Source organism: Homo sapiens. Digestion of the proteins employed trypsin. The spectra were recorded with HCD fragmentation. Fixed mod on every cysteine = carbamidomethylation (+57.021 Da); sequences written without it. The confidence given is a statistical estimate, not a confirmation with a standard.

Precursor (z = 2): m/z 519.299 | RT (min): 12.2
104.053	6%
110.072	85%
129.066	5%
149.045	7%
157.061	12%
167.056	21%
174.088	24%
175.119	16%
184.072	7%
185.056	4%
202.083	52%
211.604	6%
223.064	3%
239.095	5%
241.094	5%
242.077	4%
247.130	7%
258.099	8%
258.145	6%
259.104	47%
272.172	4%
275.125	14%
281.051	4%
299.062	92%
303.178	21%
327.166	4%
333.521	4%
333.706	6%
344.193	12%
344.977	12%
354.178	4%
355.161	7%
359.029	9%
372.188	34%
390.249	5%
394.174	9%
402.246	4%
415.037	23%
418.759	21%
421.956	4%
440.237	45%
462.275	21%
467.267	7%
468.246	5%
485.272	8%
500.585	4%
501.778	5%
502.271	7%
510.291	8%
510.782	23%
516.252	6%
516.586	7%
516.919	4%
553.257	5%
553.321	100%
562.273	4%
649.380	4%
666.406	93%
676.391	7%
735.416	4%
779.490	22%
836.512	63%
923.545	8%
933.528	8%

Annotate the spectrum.
mz,ion
175.119,y1 +R
303.178,y2 +Q
440.237,y3 +H
553.321,y4 +L
666.406,y5 +I
333.706,y5^2+
779.490,y6 +L
390.249,y6^2+
836.512,y7 +G
418.759,y7^2+
923.545,y8 +S
462.275,y8^2+
202.083,b2 +NS
259.104,b3 +G
372.188,b4 +L
485.272,b5 +I
735.416,b7 +LH
649.380,y5-NH3
184.072,b2-H2O
185.056,b2-NH3
241.094,b3-H2O
242.077,b3-NH3
354.178,b4-H2O
355.161,b4-NH3
467.267,b5-H2O
468.246,b5-NH3
174.088,a2
344.193,a4
510.291,prec-H2O^2+
510.782,prec-NH3^2+
258.145,SGL internal
110.072,imm(H)

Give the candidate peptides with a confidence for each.
NSGLILHQR (very high)

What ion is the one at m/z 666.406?
The ion y5 gives the peak at m/z 666.406; it corresponds to the last 5 residues (ILHQR), charge 1+.